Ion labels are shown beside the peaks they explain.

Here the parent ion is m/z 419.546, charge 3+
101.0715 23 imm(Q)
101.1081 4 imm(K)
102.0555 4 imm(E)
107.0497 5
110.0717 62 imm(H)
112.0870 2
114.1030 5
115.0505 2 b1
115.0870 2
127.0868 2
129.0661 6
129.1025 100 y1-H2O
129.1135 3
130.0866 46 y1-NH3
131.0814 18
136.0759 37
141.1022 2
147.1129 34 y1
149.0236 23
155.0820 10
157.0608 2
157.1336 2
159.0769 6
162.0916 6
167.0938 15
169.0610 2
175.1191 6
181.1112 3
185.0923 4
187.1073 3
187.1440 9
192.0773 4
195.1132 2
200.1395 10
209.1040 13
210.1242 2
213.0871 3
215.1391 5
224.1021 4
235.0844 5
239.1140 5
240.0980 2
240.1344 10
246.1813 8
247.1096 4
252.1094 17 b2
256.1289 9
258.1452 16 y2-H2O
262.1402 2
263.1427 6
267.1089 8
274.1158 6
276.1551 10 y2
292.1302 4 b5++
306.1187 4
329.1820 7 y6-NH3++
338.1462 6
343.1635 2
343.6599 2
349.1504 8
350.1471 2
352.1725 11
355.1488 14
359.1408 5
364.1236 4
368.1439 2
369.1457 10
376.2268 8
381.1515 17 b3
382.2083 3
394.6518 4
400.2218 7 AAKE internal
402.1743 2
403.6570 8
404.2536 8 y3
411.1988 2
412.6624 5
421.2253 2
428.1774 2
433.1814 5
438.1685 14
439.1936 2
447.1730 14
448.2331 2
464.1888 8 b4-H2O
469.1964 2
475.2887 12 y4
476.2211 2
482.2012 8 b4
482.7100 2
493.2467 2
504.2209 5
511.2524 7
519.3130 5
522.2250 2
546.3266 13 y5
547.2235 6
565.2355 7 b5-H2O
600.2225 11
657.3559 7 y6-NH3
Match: [Carbamyl]-AHETTQAAKEK - fairly confident
Monoisotopic mass: 1255.6157 Da
Backbone bonds with an ion: 10 of 10
Measured neutral mass: 1255.616 Da
Residues whose order the peaks leave open: none

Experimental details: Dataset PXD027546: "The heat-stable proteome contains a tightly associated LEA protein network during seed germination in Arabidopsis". Sampled organism(s): Arabidopsis thaliana. Sample details: strain: Col-0; genotype: wild type; extract: heat-stable protein fraction. Proteins were digested with trypsin. Instrument used: Q Exactive HF. Fragmentation used: HCD.